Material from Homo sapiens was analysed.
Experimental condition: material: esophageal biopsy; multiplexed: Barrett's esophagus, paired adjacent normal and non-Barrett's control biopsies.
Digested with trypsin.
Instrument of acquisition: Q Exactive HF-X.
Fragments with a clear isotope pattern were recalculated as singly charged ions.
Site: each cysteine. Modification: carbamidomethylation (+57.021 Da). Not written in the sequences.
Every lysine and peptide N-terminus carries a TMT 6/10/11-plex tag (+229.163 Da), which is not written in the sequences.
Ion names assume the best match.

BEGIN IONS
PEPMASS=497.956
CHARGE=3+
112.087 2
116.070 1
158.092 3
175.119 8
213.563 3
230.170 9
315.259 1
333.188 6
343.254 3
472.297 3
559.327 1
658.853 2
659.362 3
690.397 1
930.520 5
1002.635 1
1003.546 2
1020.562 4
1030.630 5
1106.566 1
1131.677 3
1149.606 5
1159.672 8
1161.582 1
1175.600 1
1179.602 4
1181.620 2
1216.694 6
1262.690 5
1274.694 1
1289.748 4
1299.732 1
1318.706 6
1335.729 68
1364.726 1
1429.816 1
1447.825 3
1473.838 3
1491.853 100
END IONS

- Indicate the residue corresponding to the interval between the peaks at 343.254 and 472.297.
  The step is 129.043; glutamate (E) has residue mass 129.043 and matches it.

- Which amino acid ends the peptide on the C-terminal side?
  Arginine, written R.

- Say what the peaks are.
  y1 175.119; y3 333.188; y7 1020.562; y8 1149.606; b1 343.254; b2 472.297; b3 559.327; b5 1030.630; b6 1159.672; b7 1216.694; y1-NH3 158.092; y7-NH3 1003.546; b8-H2O 1299.732; a1 315.259; a5 1002.635; a6 1131.677; p 1491.853; immonium R-NH3 112.087; intact tag 230.170

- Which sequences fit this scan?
  LESNKEGTR
Certainty: 99%
Other possibilities: n/a

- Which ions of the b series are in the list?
  b1, b2, b3, b5, b6 and b7.

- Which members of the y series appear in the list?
  y1, y3, y7 and y8.

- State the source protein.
  Ubiquitin-fold modifier-conjugating enzyme 1 (UFC1, Q9Y3C8), residues 56 to 64.

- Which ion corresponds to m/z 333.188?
  The m/z 333.188 peak is y3, meaning the last 3 residues (GTR), charge 1+.